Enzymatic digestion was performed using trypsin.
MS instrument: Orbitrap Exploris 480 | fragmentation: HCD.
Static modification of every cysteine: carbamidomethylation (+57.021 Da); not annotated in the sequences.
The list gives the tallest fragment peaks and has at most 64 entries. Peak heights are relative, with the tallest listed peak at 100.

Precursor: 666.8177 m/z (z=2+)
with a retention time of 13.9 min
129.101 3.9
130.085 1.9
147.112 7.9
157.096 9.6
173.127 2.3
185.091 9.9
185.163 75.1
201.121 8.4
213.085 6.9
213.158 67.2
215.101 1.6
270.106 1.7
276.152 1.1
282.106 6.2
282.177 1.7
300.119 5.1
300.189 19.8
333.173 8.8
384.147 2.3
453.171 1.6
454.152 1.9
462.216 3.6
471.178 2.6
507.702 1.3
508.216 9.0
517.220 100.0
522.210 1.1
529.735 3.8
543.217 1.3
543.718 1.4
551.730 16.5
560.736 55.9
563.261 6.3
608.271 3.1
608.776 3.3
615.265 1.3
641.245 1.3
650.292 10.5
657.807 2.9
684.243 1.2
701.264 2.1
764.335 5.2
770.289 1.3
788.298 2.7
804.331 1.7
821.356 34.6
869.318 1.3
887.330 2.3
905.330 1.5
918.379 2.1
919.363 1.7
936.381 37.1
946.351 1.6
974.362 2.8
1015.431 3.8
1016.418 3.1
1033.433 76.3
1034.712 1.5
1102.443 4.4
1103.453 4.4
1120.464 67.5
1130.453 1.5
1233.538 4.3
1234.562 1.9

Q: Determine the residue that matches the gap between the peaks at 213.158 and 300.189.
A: Peak-to-peak difference 87.031; matches serine (S), residue mass 87.032.

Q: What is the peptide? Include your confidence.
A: VLSPDGNSTEGEK
Estimated confidence: 99%
Other possibilities: none in contention

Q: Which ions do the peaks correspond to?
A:
y1-H2O: 129.101
y1-NH3: 130.085
y1: 147.112
int(SP-CO): 157.096
int(LS-CO): 173.127
int(SP): 185.091
a2: 185.163
int(LS): 201.121
int(PD): 213.085
b2: 213.158
int(PDG): 270.106
y2: 276.152
b3-H2O: 282.177
b3: 300.189
y3: 333.173
int(PDGN): 384.147
y4: 462.216
int(PDGNS): 471.178
y10-H2O 2+: 508.216
y10 2+: 517.220
y11-H2O 2+: 551.730
y11 2+: 560.736
y5: 563.261
y12-H2O 2+: 608.271
y12-H2O 2+ M+1: 608.776
y6: 650.292
precursor-H2O 2+: 657.807
y7: 764.335
y8-NH3: 804.331
y8: 821.356
y9-H2O: 918.379
y9-NH3: 919.363
y9: 936.381
y10-H2O: 1015.431
y10: 1033.433
y11: 1120.464
y12: 1233.538

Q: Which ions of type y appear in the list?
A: y1, y2, y3, y4, y5, y6, y7, y8, y9, y10, y11 and y12.

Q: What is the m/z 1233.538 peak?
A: m/z 1233.538 is identified as y12, representing the last 12 residues (LSPDGNSTEGEK), charge 1+.

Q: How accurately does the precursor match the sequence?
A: Referenced to the computed m/z of 666.8175, the error is +0.3 ppm.